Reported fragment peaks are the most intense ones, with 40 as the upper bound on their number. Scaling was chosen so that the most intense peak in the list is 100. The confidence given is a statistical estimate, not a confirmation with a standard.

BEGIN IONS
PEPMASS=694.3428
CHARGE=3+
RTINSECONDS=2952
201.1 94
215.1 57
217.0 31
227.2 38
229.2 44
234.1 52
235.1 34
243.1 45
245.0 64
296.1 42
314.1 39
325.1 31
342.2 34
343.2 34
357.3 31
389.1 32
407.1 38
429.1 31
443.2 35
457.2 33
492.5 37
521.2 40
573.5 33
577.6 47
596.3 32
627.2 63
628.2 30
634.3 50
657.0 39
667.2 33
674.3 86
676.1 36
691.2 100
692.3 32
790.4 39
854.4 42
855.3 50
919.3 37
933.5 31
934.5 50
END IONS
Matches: {"ELAEIAGVDAEEYGLNM[Oxidation]LK": "high"}
Formula: C90H145N21O33S | Mass error: +1.5 ppm | Matched intensity: 33% | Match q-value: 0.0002 | Organism: Bacillus subtilis | Measured neutral mass: 2080.007 Da | Residues the ladder does not order: E1-L2, I5-A6, G7-E12, M17-K19
Marked peaks:
mz,ion
407.1,y(3)
521.2,y(4)
634.3,y(5)
691.2,y(6)
854.4,y(7)
243.1,b(2)
314.1,b(3)
443.2,b(4)
627.2,b(6)
215.1,a(2)
628.2,b(6) M+1
692.3,y(6) M+1

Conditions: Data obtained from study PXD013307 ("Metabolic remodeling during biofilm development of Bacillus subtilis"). The sample analysed here came from Bacillus subtilis subsp. subtilis NCIB 3610 = ATCC 6051 = DSM 10. The digesting enzyme was trypsin. Note that fragmentation was by HCD. Fragment tolerance: 0.5 m/z.